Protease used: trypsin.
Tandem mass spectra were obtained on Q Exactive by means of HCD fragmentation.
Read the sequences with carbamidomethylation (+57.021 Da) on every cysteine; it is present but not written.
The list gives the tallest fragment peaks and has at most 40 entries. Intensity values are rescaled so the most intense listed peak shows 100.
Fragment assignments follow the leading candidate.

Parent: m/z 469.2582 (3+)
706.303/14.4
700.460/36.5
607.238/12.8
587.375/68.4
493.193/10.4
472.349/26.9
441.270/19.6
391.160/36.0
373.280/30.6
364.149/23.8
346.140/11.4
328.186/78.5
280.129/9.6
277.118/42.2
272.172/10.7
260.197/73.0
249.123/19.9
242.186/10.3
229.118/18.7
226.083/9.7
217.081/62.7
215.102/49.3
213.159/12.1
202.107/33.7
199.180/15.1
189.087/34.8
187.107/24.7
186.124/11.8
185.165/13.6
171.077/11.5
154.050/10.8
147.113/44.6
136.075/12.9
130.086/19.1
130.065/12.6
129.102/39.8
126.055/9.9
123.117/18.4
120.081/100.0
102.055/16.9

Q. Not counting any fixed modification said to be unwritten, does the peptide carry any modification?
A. Modifications to report: none.

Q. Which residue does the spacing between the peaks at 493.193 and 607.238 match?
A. Taking the difference yields 114.045, in agreement with asparagine (N), residue mass 114.043.

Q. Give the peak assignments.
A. 147.113 is y1 +K; 260.197 is y2 +L; 373.280 is y3 +I; 472.349 is y4 +V; 587.375 is y5 +D; 700.460 is y6 +I; 217.081 is b2 +SE; 364.149 is b3 +F; 493.193 is b4 +E; 607.238 is b5 +N; 706.303 is b6 +V; 129.102 is y1-H2O; 130.086 is y1-NH3; 242.186 is y2-H2O; 346.140 is b3-H2O; 189.087 is a2; 185.165 is int. VI-CO; 187.107 is int. DV-CO; 213.159 is int. VI; 215.102 is int. DV; 229.118 is int. ID; 249.123 is int. EF-CO; 277.118 is int. EF; 328.186 is int. VID; 391.160 is int. FEN; 441.270 is int. IDVI; 102.055 is immonium E; 120.081 is immonium F

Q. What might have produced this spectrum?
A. SEFENVIDVILK
Probability: 99%

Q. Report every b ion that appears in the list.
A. b2, b3, b4, b5 and b6.

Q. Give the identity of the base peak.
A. What appears at m/z 120.081 is immonium F, namely the immonium ion of phenylalanine.

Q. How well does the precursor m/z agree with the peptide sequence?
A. Calculated m/z: 469.2573; error: +1.9 ppm.